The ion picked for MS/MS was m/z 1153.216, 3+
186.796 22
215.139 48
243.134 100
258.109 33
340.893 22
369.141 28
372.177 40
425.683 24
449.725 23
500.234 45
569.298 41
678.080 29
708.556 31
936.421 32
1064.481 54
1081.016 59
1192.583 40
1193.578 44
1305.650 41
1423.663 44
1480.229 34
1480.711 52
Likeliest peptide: LEEQLNDLTELHQNEMTNLKQELASMEEK 90%
Modifications: none
Chemical formula: C144H237N39O55S2
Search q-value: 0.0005
Organism: Homo sapiens
Observed mass: 3456.626 Da
Residues the ladder does not order: L1-E2, L5-N18, E22-K29
Peak assignments:
186.796 22 unknown
215.139 48 a2
243.134 100 b2
258.109 33 internal EQ
340.893 22 unknown
369.141 28 unknown
372.177 40 b3
425.683 24 unknown
449.725 23 unknown
500.234 45 b4
569.298 41 unknown
678.080 29 unknown
708.556 31 unknown
936.421 32 y8
1064.481 54 y9
1081.016 59 unknown
1192.583 40 y10
1193.578 44 y10 13C
1305.650 41 y11
1423.663 44 unknown
1480.229 34 unknown
1480.711 52 unknown

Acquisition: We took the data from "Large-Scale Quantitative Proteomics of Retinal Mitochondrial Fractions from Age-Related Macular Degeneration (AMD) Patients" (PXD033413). Material from Homo sapiens was analysed. Sample details: material: retinal pigment epithelium, organelle-enriched fraction; clinical group: no AMD (Minnesota Grading System stage 1). The protein sample was treated with trypsin for digestion. What were the spectra measured on? Orbitrap Fusion Lumos.